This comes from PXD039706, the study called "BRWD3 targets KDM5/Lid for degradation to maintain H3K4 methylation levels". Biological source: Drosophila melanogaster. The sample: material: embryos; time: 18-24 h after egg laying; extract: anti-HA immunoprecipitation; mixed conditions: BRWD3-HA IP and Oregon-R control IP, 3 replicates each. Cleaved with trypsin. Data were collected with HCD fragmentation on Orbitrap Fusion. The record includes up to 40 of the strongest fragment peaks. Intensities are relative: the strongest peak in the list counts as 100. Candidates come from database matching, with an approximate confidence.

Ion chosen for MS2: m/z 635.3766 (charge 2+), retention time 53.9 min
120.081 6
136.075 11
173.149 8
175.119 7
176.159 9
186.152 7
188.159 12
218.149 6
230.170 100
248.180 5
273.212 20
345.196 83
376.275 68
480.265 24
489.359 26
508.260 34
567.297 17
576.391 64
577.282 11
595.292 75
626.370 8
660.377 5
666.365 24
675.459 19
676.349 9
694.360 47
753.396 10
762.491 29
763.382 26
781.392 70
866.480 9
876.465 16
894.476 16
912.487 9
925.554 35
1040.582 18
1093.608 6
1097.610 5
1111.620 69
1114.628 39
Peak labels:
mz,ion
376.275,y(1)
489.359,y(2)
576.391,y(3)
675.459,y(4)
762.491,y(5)
925.554,y(6)
345.196,b(1)
508.260,b(2)
595.292,b(3)
694.360,b(4)
781.392,b(5)
894.476,b(6)
577.282,b(3)-H2O
676.349,b(4)-H2O
763.382,b(5)-H2O
876.465,b(6)-H2O
480.265,a(2)
567.297,a(3)
666.365,a(4)
753.396,a(5)
866.480,a(6)
626.370,p-H2O++
136.075,immonium Y
230.170,tag ion
Peptide call: [TMT6plex]-DYSVSIK[TMT6plex], probability 95%
Chemical formula: C52[13C]8H98N10[15N]2O17
Calculated monoisotopic mass: 1268.7382 Da
Precursor error: +0.4 ppm
Explained intensity: 78%
Bond coverage: 6 of 6
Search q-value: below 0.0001
Observed mass: 1268.739 Da
Order taken from the database: none